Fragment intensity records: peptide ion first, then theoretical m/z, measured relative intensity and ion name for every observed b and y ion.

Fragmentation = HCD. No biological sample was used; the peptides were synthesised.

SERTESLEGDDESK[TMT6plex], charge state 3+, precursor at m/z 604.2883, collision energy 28
217.082 5 b2
232.158 3 y2++
296.679 2 y3++
345.656 1 b6++
354.192 3 y4++
373.183 3 b3
376.276 38 y1
402.198 2 b7++
411.706 1 y5++
440.216 2 y6++
463.308 100 y2
466.720 9 b8++
474.231 2 b4
495.230 2 b9++
504.738 5 y7++
552.744 7 b10++
561.280 2 y8++
592.350 25 y3
603.273 10 b5
604.796 30 y9++
610.257 11 b11++
674.779 6 b12++
690.305 13 b6
707.377 17 y4
718.295 2 b13++
803.389 31 b7
822.404 5 y5
879.426 13 y6
932.432 28 b8
989.453 7 b9
1008.468 2 y7
1104.480 7 b10
1219.507 5 b11

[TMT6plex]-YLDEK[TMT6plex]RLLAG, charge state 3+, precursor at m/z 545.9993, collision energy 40
147.076 10 y2
393.234 29 b1
443.805 48 y6++
506.318 21 b2
508.327 100 y7++
529.346 5 y5
554.326 25 b5++
565.840 9 y8++
621.345 80 b3
750.387 13 b4

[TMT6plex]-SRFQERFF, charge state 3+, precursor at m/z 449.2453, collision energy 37
166.086 95 y1
237.155 61 b2++
310.690 12 b3++
313.155 32 y2
317.202 37 b1
374.719 41 b4++
439.240 100 b5++
469.256 42 y3
598.298 71 y4
620.372 27 b3
726.357 58 y5
873.425 31 y6
877.473 8 b5

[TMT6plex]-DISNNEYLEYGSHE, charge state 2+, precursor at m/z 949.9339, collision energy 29
285.119 100 y2
345.197 29 b1
372.151 28 y3
429.173 45 y4
458.281 17 b2
545.313 9 b3
592.236 44 y5
659.356 10 b4
721.279 15 y6
773.399 11 b5
834.363 9 y7
876.407 11 b13++
902.442 43 b6
997.426 6 y8
1065.505 35 b7
1126.469 2 y9
1178.589 21 b8
1240.512 1 y10
1307.632 33 b9
1441.587 2 y12
1470.695 10 b10
1527.716 8 b11
1554.671 2 y13
1614.749 10 b12

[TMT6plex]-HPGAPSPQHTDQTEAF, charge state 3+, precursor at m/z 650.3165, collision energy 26
166.086 54 y1
237.123 42 y2
261.155 7 b3++
296.674 15 b4++
367.229 24 b1
388.716 14 b6++
587.262 3 y10++
592.340 20 b4
620.325 5 b10++
677.839 11 b11++
679.305 4 y12++
741.868 28 b12++
791.860 4 y15++
792.392 18 b13++
856.913 100 b14++
892.432 69 b15++

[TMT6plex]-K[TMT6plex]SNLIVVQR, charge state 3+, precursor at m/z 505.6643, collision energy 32
175.119 39 y1
294.218 7 b1++
303.178 2 y2
337.734 5 b2++
394.755 26 b3++
402.246 6 y3
451.297 49 b4++
501.314 22 y4
507.839 100 b5++
557.373 96 b6++
587.428 2 b1
606.908 40 b7++
614.398 22 y5
670.937 21 b8++
727.482 12 y6
841.525 6 y7
901.587 4 b4
928.557 15 y8
1014.671 5 b5
1113.740 4 b6
1212.808 2 b7

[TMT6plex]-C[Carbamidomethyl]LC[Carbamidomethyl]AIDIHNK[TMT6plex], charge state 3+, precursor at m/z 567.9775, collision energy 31
314.192 73 y3++
370.734 58 y4++
376.276 24 y1
490.319 78 y2
503.285 4 b2
606.807 19 b8++
627.378 37 y3
656.866 6 y9++
663.316 5 b3
663.828 7 b9++
734.353 37 b4
847.437 18 b5
855.489 13 y5
962.464 100 b6
1075.548 32 b7

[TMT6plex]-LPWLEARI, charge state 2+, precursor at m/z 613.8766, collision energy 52
132.102 3 y1
288.203 8 y2
343.254 100 b1
359.240 29 y3
440.307 22 b2
488.283 15 y4
601.367 5 y5
626.386 31 b3
739.470 4 b4
787.446 3 y6
868.513 2 b5
884.499 8 y7

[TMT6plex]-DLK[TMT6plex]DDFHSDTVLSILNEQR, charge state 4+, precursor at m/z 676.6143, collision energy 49
175.119 12 y1
303.178 10 y2
345.197 9 b1
408.273 4 b3++
432.220 2 y3
443.912 2 b7+++
458.281 3 b2
465.787 12 b4++
472.922 2 b8+++
511.265 5 b9+++
523.300 100 b5++
546.263 5 y4
596.834 22 b6++
659.347 8 y5
665.364 3 b7++
766.393 4 b9++
772.431 3 y6
859.463 8 y7
930.566 1 b4
972.547 5 y8
1045.593 4 b5

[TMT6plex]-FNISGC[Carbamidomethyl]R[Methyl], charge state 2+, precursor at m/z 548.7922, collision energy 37
189.135 100 y1
349.165 4 y2
377.239 43 b1
406.187 7 y3
491.282 76 b2
493.219 37 y4
604.366 48 b3
606.303 25 y5
691.398 40 b4
720.346 61 y6
748.419 48 b5
908.450 30 b6